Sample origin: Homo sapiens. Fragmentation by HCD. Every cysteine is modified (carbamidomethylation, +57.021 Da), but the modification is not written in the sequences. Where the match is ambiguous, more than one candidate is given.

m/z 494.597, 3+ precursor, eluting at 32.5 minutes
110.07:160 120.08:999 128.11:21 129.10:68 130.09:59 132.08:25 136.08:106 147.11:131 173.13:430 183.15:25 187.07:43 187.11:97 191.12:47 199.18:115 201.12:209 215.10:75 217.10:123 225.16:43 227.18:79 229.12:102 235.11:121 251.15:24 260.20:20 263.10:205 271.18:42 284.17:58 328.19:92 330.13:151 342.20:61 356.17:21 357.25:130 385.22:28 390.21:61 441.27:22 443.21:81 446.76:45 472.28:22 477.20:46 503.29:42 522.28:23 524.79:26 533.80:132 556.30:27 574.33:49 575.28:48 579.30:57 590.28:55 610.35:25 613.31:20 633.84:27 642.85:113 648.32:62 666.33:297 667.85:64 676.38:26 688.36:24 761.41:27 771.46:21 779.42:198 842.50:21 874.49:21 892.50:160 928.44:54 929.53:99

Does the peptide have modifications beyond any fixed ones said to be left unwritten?
Nope.

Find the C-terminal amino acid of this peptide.
The residue is lysine (K).

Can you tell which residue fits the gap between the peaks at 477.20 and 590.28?
Observed 113.08, residue mass 113.08, matched to leucine or isoleucine (L/I).

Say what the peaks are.
- y_1, 147.11
- y_2, 284.17
- y_3, 385.22
- y_4, 522.28
- y_5, 579.30
- y_6, 666.33
- y_7, 779.42
- y_7^2, 390.21
- y_8, 892.50
- y_8^2, 446.76
- y_9^2, 503.29
- y_11^2, 610.35
- y_12^2, 667.85
- b_2, 263.10
- b_4, 477.20
- b_5, 590.28
- y_1-18, 129.10
- y_1-17, 130.09
- y_6-18, 648.32
- y_7-18, 761.41
- y_8-18, 874.49
- a_2, 235.11
- internal IS-28, 173.13
- internal DV-28, 187.11
- internal IL-28, 199.18
- internal IS, 201.12
- internal DV, 215.10
- internal IL, 227.18
- internal DI, 229.12
- internal VDI, 328.19
- internal DVD, 330.13
- internal DIL, 342.20
- internal VDIL, 441.27
- internal DVDI, 443.21
- Imm-H, 110.07
- Imm-F, 120.08

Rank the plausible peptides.
FDVDILISGHTHK [almost certain]

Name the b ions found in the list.
b2, b4 and b5.

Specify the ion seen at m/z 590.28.
m/z 590.28: b_5, the first 5 residues (FDVDI), charge 1+.

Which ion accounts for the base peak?
What appears at m/z 120.08 is Imm-F, namely the immonium ion of phenylalanine.

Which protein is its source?
Vacuolar protein sorting-associated protein 29 (VPS29, Q9UBQ0), residues 106 to 118.